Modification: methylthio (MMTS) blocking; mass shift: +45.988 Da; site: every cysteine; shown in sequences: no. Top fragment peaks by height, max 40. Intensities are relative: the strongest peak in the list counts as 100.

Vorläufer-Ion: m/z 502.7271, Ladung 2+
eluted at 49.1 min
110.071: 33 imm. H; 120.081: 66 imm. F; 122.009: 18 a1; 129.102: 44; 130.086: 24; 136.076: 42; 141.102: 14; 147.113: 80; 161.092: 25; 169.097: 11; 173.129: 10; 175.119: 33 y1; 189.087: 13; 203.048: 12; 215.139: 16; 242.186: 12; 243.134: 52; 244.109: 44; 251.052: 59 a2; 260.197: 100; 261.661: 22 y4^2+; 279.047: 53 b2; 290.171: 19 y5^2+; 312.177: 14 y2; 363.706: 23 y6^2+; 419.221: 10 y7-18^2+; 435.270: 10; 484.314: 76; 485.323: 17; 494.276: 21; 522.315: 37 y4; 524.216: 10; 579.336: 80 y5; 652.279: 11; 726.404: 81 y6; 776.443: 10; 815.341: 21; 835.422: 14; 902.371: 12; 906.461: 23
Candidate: CEFGPLHR
Probability correct: 99%
Other candidates: n/a
Modified residues: only the fixed ones
Elemental formula: C43H65N13O11S2
Monoisotopic mass: 1003.4368 Da
Error: +2.8 ppm
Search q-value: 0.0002
From protein: Integrin subunit alpha 5 (Itga5, A0A8I6A7G7)
Position in protein: 971-978
Stretches of unproven order: C1-E2, P5-L6

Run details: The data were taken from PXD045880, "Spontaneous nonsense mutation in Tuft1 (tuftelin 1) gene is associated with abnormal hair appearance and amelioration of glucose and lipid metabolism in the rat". Biological source: Rattus norvegicus. Sample conditions: strain: BXH6 recombinant inbred; material: liver; genotype: Tuft1 nonsense mutant. Cleavage enzyme: trypsin. Mass spectrometer: Orbitrap Exploris 480. Fragmentation method: HCD.